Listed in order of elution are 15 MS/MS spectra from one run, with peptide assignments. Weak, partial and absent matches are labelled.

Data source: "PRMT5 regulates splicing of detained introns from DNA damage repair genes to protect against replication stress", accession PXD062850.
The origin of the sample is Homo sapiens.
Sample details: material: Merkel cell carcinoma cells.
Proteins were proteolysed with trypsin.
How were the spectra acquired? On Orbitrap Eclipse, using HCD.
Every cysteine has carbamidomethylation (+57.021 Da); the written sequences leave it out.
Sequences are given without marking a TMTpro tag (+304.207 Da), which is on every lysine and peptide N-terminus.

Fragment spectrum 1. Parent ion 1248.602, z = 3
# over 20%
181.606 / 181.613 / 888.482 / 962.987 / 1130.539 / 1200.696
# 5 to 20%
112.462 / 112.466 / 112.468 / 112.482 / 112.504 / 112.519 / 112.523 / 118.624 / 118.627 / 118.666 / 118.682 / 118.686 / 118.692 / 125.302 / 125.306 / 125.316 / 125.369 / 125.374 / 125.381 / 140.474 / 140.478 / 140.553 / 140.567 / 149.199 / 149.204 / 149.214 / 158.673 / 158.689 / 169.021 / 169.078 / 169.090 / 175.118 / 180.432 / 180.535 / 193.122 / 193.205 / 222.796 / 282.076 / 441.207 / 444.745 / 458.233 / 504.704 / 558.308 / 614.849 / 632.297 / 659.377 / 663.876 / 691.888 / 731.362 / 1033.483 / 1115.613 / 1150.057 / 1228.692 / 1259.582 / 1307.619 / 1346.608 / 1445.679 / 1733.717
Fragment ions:
| m/z | ion |
|---|---|
| 175.118 | y(1) |
| 458.233 | y(4) |
| 632.297 | y(6) |
| 731.362 | y(7) |
| 1033.483 | y(11) |
| 1130.539 | y(12) |
| 1259.582 | y(13) |
| 1346.608 | y(14) |
| 1445.679 | y(15) |
| 888.482 | b(6) |
| 444.745 | b(6)^2 |
| 1115.613 | b(9) |
| 558.308 | b(9)^2 |
| 1228.692 | b(10) |
| 614.849 | b(10)^2 |
| 691.888 | b(12)^2 |
| 962.987 | b(18)^2 |
| 1150.057 | b(22)^2 |
| 1307.619 | b(25)^2 |
| 441.207 | y(4)-17 |
| 659.377 | b(4)-17 |
| 1200.696 | a(10) |
Top candidate: SAGRPDAVGLPGPGGSEDTASDVSEPSGSAVSSPGER [0.90]
PTMs: only the fixed ones
Elemental formula: C147[13C]7H248N44[15N]2O62
Bonds covered: 14 of 36

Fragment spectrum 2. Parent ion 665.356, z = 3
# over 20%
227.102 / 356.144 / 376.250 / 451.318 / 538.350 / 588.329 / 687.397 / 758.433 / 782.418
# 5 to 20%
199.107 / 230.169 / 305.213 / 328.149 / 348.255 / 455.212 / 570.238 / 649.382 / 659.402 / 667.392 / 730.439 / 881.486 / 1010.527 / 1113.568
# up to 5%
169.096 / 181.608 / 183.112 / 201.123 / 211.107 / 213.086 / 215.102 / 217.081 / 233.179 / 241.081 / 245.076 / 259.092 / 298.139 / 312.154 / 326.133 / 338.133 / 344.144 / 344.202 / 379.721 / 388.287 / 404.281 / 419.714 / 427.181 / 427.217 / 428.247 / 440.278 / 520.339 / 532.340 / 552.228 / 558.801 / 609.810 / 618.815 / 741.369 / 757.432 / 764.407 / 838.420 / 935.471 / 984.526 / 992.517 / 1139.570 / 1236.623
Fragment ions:
| m/z | ion |
|---|---|
| 451.318 | y(1) |
| 538.350 | y(2) |
| 667.392 | y(3) |
| 782.418 | y(4) |
| 881.486 | y(5) |
| 1010.527 | y(6) |
| 1139.570 | y(7) |
| 1236.623 | y(8) |
| 618.815 | y(8)^2 |
| 376.250 | b(1) |
| 588.329 | b(3) |
| 687.397 | b(4) |
| 758.433 | b(5) |
| 984.526 | b(7) |
| 1113.568 | b(8) |
| 520.339 | y(2)-18 |
| 649.382 | y(3)-18 |
| 764.407 | y(4)-18 |
| 992.517 | y(6)-18 |
| 609.810 | y(8)-18^2 |
| 348.255 | a(1) |
| 659.402 | a(4) |
| 730.439 | a(5) |
| 169.096 | int(AP) |
| 199.107 | int(PE-28) |
| 213.086 | int(PD) |
| 215.102 | int(DV) |
| 217.081 | int(ES) |
| 227.102 | int(PE) |
| 241.081 | int(EE-18) |
| 245.076 | int(DE) |
| 259.092 | int(EE) |
| 298.139 | int(APE) |
| 312.154 | int(PDV) |
| 326.133 | int(EVD-18) |
| 338.133 | int(PEE-18) |
| 344.144 | int(EVD) |
| 356.144 | int(PEE) |
| 427.181 | int(APEE) |
| 455.212 | int(PEEV) |
| 570.238 | int(PEEVD) |
| 305.213 | cleaved tag |
Top candidate: APDVAPEEVDESK [0.99]
PTMs: only the fixed ones
Elemental formula: C74[13C]14H142N16[15N]4O31
Bonds covered: 11 of 12

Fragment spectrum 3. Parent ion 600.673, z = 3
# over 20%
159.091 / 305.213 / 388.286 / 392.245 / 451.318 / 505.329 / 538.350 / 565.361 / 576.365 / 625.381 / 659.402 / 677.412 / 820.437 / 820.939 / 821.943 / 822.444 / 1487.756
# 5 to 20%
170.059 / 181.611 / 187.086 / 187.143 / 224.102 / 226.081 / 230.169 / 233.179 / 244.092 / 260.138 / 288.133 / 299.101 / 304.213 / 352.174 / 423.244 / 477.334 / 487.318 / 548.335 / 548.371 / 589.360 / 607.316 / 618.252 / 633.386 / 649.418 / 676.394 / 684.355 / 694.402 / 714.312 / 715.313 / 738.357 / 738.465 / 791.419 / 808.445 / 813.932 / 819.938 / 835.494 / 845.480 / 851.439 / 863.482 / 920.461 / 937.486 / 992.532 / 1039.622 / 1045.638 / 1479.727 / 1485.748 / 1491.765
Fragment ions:
| m/z | ion |
|---|---|
| 451.318 | y(1) |
| 304.213 | y(2)^2 |
| 607.316 | b(3) |
| 738.357 | b(4) |
| 851.439 | b(5) |
| 305.213 | cleaved tag |
Top candidate: MNGMLLNDRK [0.75]
Looks chimeric with: SLATWENENK, charge 3, m/z 600.66; its peaks: b(2) 505.329, y(2) 565.361, b(3) 576.365, b(4) 677.412, y(3) 694.402, y(4) 808.445, y(5) 937.486, b(6) 992.532

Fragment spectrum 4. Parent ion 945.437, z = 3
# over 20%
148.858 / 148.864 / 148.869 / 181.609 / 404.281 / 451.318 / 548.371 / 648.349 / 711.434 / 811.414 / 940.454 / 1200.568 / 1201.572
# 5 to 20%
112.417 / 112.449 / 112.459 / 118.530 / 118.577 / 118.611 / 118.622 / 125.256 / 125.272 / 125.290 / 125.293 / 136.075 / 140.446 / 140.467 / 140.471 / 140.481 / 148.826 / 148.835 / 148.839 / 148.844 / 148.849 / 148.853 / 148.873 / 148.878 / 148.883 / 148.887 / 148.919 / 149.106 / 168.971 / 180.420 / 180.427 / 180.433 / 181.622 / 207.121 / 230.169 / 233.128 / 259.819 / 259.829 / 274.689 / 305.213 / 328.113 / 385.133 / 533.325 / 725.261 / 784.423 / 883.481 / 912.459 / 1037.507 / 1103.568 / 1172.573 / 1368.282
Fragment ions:
| m/z | ion |
|---|---|
| 451.318 | y(1) |
| 548.371 | y(2) |
| 274.689 | y(2)^2 |
| 711.434 | y(3) |
| 883.481 | y(5) |
| 1103.568 | y(7) |
| 404.281 | b(1) |
| 533.325 | b(2) |
| 648.349 | b(3) |
| 811.414 | b(4) |
| 940.454 | b(5) |
| 1037.507 | b(6) |
| 1200.568 | b(7) |
| 912.459 | a(5) |
| 1172.573 | a(7) |
| 328.113 | int(PDD) |
| 385.133 | int(PDDG) |
| 136.075 | Y immonium |
| 305.213 | cleaved tag |
| 1201.572 | b(7)+i |
Top candidate: VEDYEPYPDDGM[+15.9949]GYGDYPK [0.99]
PTMs: oxidation on M12
Elemental formula: C115[13C]14H182N22[15N]4O43S
Bonds covered: 12 of 18

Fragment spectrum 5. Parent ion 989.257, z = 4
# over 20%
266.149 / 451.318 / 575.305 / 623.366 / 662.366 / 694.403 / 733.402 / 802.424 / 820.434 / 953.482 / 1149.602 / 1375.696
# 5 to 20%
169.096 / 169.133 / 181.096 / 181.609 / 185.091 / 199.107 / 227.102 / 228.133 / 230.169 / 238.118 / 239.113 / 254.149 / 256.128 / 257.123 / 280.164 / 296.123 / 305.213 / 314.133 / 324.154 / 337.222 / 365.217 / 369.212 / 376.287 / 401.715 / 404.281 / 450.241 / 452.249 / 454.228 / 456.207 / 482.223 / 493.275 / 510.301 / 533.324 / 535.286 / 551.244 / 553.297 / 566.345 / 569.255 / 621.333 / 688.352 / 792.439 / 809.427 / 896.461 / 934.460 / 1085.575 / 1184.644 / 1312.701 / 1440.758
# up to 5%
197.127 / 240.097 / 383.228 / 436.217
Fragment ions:
| m/z | ion |
|---|---|
| 451.318 | y(1) |
| 566.345 | y(2) |
| 623.366 | y(3) |
| 694.403 | y(4) |
| 809.427 | y(5) |
| 896.461 | y(6) |
| 953.482 | y(7) |
| 1149.602 | y(9) |
| 575.305 | y(9)^2 |
| 1375.696 | y(11) |
| 688.352 | y(11)^2 |
| 404.281 | b(1) |
| 533.324 | b(2) |
| 662.366 | b(3) |
| 733.402 | b(4) |
| 820.434 | b(5) |
| 1085.575 | b(8) |
| 1184.644 | b(9) |
| 1312.701 | b(10) |
| 1440.758 | b(11) |
| 802.424 | b(5)-18 |
| 376.287 | a(1) |
| 792.439 | a(5) |
| 169.096 | int(PA) |
| 169.133 | int(PV-28) |
| 181.096 | int(PT-18) |
| 185.091 | int(SP) |
| 197.127 | int(PV) |
| 199.107 | int(PT) |
| 227.102 | int(PE) |
| 228.133 | int(VQ) |
| 238.118 | int(ASP-18) |
| 254.149 | int(PVG) |
| 256.128 | int(ASP) |
| 257.123 | int(QQ) |
| 266.149 | int(PPA) |
| 296.123 | int(PTD-18) |
| 314.133 | int(PTD) |
| 324.154 | int(PEP) |
| 365.217 | int(PPAV) |
| 369.212 | int(PTVA) |
| 454.228 | int(PASPT) |
| 456.207 | int(PVGSD) |
| 482.223 | int(PTDPA) |
| 493.275 | int(PPAVQ) |
| 553.297 | int(PASPTV) |
| 569.255 | int(PTDPAS) |
| 621.333 | int(PPAVQQ) |
| 305.213 | cleaved tag |
Top candidate: VEEASPPAVQQPTDPASPTVATTPEPVGSDAGDK [0.99]
PTMs: only the fixed ones
Elemental formula: C158[13C]14H275N39[15N]4O62
Bonds covered: 18 of 33

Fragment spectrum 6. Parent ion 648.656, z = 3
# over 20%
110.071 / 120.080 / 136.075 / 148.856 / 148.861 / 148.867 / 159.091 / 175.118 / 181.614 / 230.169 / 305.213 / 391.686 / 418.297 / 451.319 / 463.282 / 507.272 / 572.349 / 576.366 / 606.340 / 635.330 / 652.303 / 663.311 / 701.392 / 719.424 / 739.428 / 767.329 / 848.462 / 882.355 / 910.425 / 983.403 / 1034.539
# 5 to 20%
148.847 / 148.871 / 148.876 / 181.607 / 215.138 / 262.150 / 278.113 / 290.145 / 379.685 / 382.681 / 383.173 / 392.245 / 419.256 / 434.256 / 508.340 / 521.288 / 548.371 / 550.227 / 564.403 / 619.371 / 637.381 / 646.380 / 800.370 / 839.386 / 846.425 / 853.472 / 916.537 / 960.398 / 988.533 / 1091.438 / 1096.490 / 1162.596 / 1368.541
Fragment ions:
| m/z | ion |
|---|---|
| 175.118 | y(1) |
| 572.349 | y(5) |
| 701.392 | y(6) |
| 848.462 | y(7) |
| 1034.539 | y(8) |
| 1162.596 | y(10) |
| 521.288 | b(2) |
| 635.330 | b(3) |
| 839.386 | b(5) |
| 910.425 | b(6) |
| 846.425 | b(6)-64 |
| 392.245 | a(1) |
| 120.080 | F immonium |
| 159.091 | W immonium |
| 305.213 | cleaved tag |
Top candidate: DTNM[+15.9949]GAWFEAQVVR [0.99]
PTMs: oxidation on M4
Elemental formula: C79[13C]7H131N21[15N]2O26S
Bonds covered: 9 of 13

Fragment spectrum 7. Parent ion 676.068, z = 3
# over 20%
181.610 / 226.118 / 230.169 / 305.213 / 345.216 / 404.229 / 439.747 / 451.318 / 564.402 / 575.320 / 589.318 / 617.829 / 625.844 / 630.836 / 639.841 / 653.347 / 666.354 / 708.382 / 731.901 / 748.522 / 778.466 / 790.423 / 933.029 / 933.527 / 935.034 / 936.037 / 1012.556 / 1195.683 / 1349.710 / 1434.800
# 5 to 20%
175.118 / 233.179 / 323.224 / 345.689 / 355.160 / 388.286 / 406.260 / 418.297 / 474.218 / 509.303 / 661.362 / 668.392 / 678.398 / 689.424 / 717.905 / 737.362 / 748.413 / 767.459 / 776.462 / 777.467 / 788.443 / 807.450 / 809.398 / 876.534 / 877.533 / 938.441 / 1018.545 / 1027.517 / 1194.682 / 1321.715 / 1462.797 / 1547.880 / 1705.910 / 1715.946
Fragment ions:
| m/z | ion |
|---|---|
| 451.318 | y(1) |
| 564.402 | y(2) |
| 748.522 | y(4) |
| 689.424 | b(3) |
| 345.216 | b(3)^2 |
| 509.303 | b(6)^2 |
| 589.318 | b(7)^2 |
| 639.841 | b(8)^2 |
| 1349.710 | b(9) |
| 1462.797 | b(10) |
| 731.901 | b(10)^2 |
| 788.443 | b(11)^2 |
| 1434.800 | y(10)-18 |
| 717.905 | y(10)-18^2 |
| 1547.880 | y(11)-18 |
| 630.836 | b(8)-18^2 |
| 666.354 | b(9)-18^2 |
| 1321.715 | a(9) |
| 305.213 | cleaved tag |
Top candidate: RLDLTNCTAILK [0.99]
PTMs: only the fixed ones
Elemental formula: C76[13C]14H158N20[15N]4O25S
Bonds covered: 7 of 11

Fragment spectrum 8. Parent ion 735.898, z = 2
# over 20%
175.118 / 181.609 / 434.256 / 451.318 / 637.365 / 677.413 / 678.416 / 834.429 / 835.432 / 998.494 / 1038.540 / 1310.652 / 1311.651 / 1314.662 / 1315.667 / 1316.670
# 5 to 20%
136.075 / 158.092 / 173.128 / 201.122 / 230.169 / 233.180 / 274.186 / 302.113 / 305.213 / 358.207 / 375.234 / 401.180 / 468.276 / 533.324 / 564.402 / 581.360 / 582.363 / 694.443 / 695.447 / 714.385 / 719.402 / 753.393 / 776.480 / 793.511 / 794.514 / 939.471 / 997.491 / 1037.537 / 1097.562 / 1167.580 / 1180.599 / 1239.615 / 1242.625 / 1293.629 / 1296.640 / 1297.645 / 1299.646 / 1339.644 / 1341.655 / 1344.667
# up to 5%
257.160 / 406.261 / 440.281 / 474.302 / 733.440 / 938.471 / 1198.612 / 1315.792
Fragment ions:
| m/z | ion |
|---|---|
| 175.118 | y(1) |
| 274.186 | y(2) |
| 375.234 | y(3) |
| 474.302 | y(4) |
| 637.365 | y(5) |
| 938.471 | y(7) |
| 1037.537 | y(8) |
| 434.256 | b(1) |
| 533.324 | b(2) |
| 719.402 | b(3) |
| 834.429 | b(4) |
| 997.491 | b(5) |
| 158.092 | y(1)-17 |
| 257.160 | y(2)-17 |
| 358.207 | y(3)-17 |
| 406.261 | a(1) |
| 401.180 | int(VWD) |
| 136.075 | Y immonium |
| 305.213 | cleaved tag |
| 835.432 | b(4)+i |
Top candidate: EVWDYVTVR [0.99]
PTMs: only the fixed ones
Elemental formula: C62[13C]7H104N14[15N]2O19
Bonds covered: 8 of 8

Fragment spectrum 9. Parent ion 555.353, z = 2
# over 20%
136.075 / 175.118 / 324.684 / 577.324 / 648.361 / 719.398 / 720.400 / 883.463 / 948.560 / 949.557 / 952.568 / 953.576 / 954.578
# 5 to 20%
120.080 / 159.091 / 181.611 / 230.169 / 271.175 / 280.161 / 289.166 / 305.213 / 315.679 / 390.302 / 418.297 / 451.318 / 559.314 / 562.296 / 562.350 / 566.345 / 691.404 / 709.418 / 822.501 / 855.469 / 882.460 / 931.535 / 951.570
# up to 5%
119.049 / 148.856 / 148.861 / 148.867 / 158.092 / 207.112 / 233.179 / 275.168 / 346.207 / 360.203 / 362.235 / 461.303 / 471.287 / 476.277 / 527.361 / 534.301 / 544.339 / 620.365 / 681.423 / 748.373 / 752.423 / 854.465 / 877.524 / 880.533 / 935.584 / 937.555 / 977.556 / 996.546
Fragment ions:
| m/z | ion |
|---|---|
| 175.118 | y(1) |
| 362.235 | b(1) |
| 461.303 | b(2) |
| 562.350 | b(3) |
| 709.418 | b(4) |
| 822.501 | b(5) |
| 935.584 | b(6) |
| 158.092 | y(1)-17 |
| 271.175 | y(2)-17 |
| 544.339 | b(3)-18 |
| 691.404 | b(4)-18 |
| 681.423 | a(4) |
| 120.080 | F immonium |
| 305.213 | cleaved tag |
Top candidate: GVTFLLR [0.90]
PTMs: only the fixed ones
Elemental formula: C46[13C]7H89N11[15N]2O12
Bonds covered: 6 of 6

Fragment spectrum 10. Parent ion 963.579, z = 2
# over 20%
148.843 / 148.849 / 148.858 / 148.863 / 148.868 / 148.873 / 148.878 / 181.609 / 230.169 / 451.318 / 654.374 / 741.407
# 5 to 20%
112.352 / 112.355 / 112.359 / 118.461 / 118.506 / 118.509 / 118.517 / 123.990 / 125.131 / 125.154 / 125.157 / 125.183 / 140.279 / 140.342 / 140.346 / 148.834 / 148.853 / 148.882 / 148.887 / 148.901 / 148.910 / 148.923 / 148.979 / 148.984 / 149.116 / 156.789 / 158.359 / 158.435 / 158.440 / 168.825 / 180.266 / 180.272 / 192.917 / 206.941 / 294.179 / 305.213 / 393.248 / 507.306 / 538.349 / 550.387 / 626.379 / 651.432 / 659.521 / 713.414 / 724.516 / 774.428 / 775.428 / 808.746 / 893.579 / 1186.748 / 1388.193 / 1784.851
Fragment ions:
| m/z | ion |
|---|---|
| 451.318 | y(1) |
| 550.387 | y(2) |
| 651.432 | y(3) |
| 507.306 | b(2) |
| 654.374 | b(3) |
| 741.407 | b(4) |
| 626.379 | a(3) |
| 713.414 | a(4) |
| 305.213 | cleaved tag |
Top candidate: TTFSPPVVAATVK [0.90]
PTMs: only the fixed ones
Elemental formula: C77[13C]14H150N16[15N]4O24
Bonds covered: 6 of 12

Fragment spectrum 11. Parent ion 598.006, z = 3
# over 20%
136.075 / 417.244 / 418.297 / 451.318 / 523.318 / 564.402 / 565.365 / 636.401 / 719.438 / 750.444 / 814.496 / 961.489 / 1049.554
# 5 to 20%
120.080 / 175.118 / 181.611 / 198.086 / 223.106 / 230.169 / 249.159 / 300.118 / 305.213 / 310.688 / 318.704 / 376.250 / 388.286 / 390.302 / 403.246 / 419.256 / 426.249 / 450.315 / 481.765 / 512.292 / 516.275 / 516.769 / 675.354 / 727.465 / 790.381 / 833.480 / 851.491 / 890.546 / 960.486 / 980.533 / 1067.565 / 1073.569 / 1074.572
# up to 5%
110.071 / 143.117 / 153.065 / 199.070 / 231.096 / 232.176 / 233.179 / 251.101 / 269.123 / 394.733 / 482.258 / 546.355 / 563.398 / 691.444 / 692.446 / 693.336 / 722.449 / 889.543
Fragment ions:
| m/z | ion |
|---|---|
| 175.118 | y(1) |
| 512.292 | y(4) |
| 675.354 | y(5) |
| 790.381 | y(6) |
| 960.486 | y(8) |
| 1073.569 | y(9) |
| 376.250 | b(1) |
| 523.318 | b(2) |
| 719.438 | b(4) |
| 889.543 | b(6) |
| 691.444 | a(4) |
| 110.071 | H immonium |
| 120.080 | F immonium |
| 136.075 | Y immonium |
| 305.213 | cleaved tag |
Top candidate: AFPVLGIDYTHVR [0.99]
PTMs: only the fixed ones
Elemental formula: C78[13C]7H131N19[15N]2O21
Bonds covered: 9 of 12

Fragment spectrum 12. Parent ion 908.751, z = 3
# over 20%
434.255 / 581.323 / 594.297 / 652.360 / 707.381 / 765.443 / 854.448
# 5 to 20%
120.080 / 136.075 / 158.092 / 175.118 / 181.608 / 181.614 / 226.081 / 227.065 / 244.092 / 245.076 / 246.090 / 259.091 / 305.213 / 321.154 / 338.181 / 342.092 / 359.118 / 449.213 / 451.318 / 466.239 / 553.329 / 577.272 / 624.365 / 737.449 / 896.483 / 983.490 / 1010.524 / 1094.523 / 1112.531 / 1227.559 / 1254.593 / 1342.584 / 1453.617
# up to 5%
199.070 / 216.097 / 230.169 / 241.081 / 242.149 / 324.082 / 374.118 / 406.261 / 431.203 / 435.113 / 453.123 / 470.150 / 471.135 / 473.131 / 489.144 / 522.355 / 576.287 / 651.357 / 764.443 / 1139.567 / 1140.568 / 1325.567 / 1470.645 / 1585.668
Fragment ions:
| m/z | ion |
|---|---|
| 175.118 | y(1) |
| 338.181 | y(2) |
| 466.239 | y(3) |
| 594.297 | y(4) |
| 707.381 | y(5) |
| 854.448 | y(6) |
| 983.490 | y(7) |
| 1112.531 | y(8) |
| 1227.559 | y(9) |
| 1342.584 | y(10) |
| 1470.645 | y(11) |
| 1585.668 | y(12) |
| 434.255 | b(1) |
| 581.323 | b(2) |
| 652.360 | b(3) |
| 765.443 | b(4) |
| 896.483 | b(5) |
| 1010.524 | b(6) |
| 1139.567 | b(7) |
| 1254.593 | b(8) |
| 158.092 | y(1)-17 |
| 321.154 | y(2)-17 |
| 449.213 | y(3)-17 |
| 576.287 | y(4)-18 |
| 577.272 | y(4)-17 |
| 1094.523 | y(8)-18 |
| 1325.567 | y(10)-17 |
| 1453.617 | y(11)-17 |
| 406.261 | a(1) |
| 553.329 | a(2) |
| 624.365 | a(3) |
| 737.449 | a(4) |
| 216.097 | int(NE-28) |
| 226.081 | int(NE-18) |
| 227.065 | int(ED-18) |
| 241.081 | int(EE-18) |
| 242.149 | int(LQ) |
| 244.092 | int(NE) |
| 245.076 | int(ED) |
| 246.090 | int(MN) |
| 259.091 | int(EE) |
| 359.118 | int(NED) |
| 374.118 | int(DEE) |
| 489.144 | int(DDEE) |
| 120.080 | F immonium |
| 136.075 | Y immonium |
| 305.213 | cleaved tag |
| 1140.568 | b(7)+i |
Top candidate: EFAIMNEDQDDEEFLQQYR [0.99]
PTMs: only the fixed ones
Elemental formula: C112[13C]7H175N27[15N]2O42S
Bonds covered: 18 of 18

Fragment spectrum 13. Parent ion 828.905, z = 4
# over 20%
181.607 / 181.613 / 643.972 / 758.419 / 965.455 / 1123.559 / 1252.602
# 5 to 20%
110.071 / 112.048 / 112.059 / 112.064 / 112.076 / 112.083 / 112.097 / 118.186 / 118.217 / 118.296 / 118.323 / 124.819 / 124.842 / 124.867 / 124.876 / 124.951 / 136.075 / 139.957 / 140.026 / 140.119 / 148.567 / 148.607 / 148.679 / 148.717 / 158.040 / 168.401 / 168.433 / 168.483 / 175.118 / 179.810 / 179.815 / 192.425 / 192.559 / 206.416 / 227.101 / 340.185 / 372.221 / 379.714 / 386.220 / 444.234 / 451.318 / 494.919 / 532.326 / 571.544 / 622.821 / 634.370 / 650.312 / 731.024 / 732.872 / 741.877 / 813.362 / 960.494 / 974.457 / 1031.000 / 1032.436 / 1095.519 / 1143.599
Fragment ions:
| m/z | ion |
|---|---|
| 175.118 | y(1) |
| 532.326 | y(4) |
| 758.419 | y(6) |
| 379.714 | y(6)^2 |
| 960.494 | y(8) |
| 1123.559 | y(9) |
| 1252.602 | y(10) |
| 634.370 | b(3) |
| 386.220 | b(4)^2 |
| 1143.599 | b(8) |
| 622.821 | b(9)^2 |
| 741.877 | b(11)^2 |
| 494.919 | b(11)^3 |
| 974.457 | b(15)^2 |
| 1031.000 | b(16)^2 |
| 1095.519 | b(17)^2 |
| 965.455 | b(23)^3 |
| 732.872 | b(11)-18^2 |
| 340.185 | int(PEI) |
| 110.071 | H immonium |
| 136.075 | Y immonium |
Top candidate: ESIHDGTVTHTFCGTIEYMAPEILMR [0.99]
PTMs: only the fixed ones
Elemental formula: C138[13C]7H227N35[15N]2O45S3
Bonds covered: 13 of 25

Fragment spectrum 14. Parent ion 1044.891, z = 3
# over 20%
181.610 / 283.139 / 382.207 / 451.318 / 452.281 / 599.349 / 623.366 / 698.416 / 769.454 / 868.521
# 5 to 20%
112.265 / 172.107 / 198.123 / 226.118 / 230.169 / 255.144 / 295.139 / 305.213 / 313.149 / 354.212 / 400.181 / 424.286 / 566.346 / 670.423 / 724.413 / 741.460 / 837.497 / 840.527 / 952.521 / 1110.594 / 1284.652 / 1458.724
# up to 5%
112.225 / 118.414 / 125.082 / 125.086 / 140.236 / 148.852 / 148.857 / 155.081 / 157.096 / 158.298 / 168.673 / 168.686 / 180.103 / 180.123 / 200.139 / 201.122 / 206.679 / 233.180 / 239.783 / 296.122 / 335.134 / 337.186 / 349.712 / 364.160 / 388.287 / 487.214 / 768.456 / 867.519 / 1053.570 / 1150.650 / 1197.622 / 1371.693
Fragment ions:
| m/z | ion |
|---|---|
| 451.318 | y(1) |
| 566.346 | y(2) |
| 623.366 | y(3) |
| 724.413 | y(4) |
| 837.497 | y(5) |
| 952.521 | y(6) |
| 1053.570 | y(7) |
| 1110.594 | y(8) |
| 1197.622 | y(9) |
| 1284.652 | y(10) |
| 1371.693 | y(11) |
| 1458.724 | y(12) |
| 452.281 | b(1) |
| 599.349 | b(2) |
| 698.416 | b(3) |
| 769.454 | b(4) |
| 868.521 | b(5) |
| 1150.650 | b(8) |
| 424.286 | a(1) |
| 670.423 | a(3) |
| 741.460 | a(4) |
| 840.527 | a(5) |
| 155.081 | int(PG) |
| 198.123 | int(PQ-28) |
| 201.122 | int(IS) |
| 226.118 | int(PQ) |
| 283.139 | int(PGQ) |
| 295.139 | int(SPQ-18) |
| 313.149 | int(SPQ) |
| 382.207 | int(VPGQ) |
| 400.181 | int(SPQS) |
| 487.214 | int(PQSSS) |
| 305.213 | cleaved tag |
Top candidate: FFVAVPGQVISPQSSSSGTDLTGDK [0.99]
PTMs: only the fixed ones
Elemental formula: C127[13C]14H224N30[15N]4O45
Bonds covered: 18 of 24

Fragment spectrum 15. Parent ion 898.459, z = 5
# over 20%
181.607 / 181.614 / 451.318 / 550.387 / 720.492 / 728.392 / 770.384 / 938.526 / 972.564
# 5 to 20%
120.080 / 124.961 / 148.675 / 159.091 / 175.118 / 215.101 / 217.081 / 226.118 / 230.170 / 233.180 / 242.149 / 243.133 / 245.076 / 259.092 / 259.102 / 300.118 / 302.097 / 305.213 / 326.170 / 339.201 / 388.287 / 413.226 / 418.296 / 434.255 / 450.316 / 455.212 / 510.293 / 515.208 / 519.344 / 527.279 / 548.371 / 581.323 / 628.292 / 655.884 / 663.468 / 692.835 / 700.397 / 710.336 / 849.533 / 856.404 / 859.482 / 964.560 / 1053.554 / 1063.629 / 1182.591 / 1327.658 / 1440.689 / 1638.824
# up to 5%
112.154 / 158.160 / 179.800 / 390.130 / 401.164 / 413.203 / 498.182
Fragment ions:
| m/z | ion |
|---|---|
| 451.318 | y(1) |
| 550.387 | y(2) |
| 663.468 | y(3) |
| 720.492 | y(4) |
| 849.533 | y(5) |
| 964.560 | y(6) |
| 1063.629 | y(7) |
| 434.255 | b(1) |
| 581.323 | b(2) |
| 728.392 | b(3) |
| 938.526 | b(5) |
| 1053.554 | b(6) |
| 1182.591 | b(7) |
| 1440.689 | b(10) |
| 1638.824 | b(12) |
| 700.397 | a(3) |
| 215.101 | int(VD) |
| 217.081 | int(ES) |
| 243.133 | int(EL) |
| 245.076 | int(DE) |
| 259.092 | int(EE) |
| 259.102 | int(SGN) |
| 300.118 | int(PSD) |
| 302.097 | int(DEG) |
| 326.170 | int(PLD) |
| 390.130 | int(MEE) |
| 401.164 | int(PSDT) |
| 455.212 | int(PLDE) |
| 515.208 | int(PSDTN) |
| 628.292 | int(PSDTNI) |
| 120.080 | F immonium |
| 159.091 | W immonium |
| 305.213 | cleaved tag |
Top candidate: EFFPLDESGNVVPSDTNILDTWAAMEELVDEGLVK [0.90]
PTMs: only the fixed ones
Elemental formula: C189[13C]14H313N41[15N]4O66S
Bonds covered: 15 of 34